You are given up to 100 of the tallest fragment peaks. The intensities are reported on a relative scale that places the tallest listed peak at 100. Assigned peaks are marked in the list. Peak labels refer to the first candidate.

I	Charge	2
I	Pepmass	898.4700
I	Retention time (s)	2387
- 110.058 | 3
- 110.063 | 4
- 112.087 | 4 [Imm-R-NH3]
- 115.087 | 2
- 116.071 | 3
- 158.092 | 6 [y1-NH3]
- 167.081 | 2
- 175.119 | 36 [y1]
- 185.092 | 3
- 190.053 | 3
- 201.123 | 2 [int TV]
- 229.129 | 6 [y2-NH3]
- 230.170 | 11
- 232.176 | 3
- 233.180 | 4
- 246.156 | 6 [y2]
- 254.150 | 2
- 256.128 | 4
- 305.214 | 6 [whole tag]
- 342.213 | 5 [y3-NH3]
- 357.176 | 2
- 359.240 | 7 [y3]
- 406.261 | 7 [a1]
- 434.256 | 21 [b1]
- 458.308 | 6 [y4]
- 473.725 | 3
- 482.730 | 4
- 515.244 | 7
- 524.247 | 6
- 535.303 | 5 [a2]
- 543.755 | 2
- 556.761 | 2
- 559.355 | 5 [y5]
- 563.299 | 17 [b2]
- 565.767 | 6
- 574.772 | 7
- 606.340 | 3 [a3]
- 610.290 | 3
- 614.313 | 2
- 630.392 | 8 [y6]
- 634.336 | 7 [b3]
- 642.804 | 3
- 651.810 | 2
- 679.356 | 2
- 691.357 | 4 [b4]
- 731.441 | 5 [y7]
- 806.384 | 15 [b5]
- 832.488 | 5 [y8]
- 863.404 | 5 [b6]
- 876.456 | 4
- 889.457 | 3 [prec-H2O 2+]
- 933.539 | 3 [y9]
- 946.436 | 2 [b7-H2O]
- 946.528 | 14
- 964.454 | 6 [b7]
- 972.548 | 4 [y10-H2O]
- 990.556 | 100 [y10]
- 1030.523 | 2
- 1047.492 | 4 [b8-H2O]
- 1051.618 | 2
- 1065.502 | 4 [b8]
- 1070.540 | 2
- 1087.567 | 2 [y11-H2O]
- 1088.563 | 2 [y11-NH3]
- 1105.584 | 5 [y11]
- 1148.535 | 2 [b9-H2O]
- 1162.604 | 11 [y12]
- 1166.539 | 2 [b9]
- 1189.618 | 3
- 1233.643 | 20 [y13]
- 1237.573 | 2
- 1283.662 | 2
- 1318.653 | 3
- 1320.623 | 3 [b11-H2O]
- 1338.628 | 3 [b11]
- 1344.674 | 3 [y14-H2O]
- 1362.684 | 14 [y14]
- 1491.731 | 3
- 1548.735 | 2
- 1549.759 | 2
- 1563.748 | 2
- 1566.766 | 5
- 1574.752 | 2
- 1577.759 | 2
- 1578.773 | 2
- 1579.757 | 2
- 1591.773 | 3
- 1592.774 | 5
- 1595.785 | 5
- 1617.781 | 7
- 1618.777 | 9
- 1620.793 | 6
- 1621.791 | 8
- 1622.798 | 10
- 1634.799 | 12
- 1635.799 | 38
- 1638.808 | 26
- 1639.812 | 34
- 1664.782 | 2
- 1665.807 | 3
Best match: (tmtpro)-EEAGDGTTTATVLAR (prob. 0.99)
Chemical formula: C68[13C]7H127N19[15N]2O29
Mass error: -1.6 ppm
Backbone bonds with an ion: 14 of 14
Source protein: 60 kDa heat shock protein, mitochondrial (HSPD1, P10809)
Precursor neutral mass: 1794.925 Da
Residues whose order the peaks leave open: none

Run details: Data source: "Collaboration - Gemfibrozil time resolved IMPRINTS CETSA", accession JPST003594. The biological material was derived from Homo sapiens. Sample conditions: strain: PC3; fraction: 18. Peptides were produced with trypsin as the protease. The fragmentation method was HCD, and the measurements were made on Q Exactive.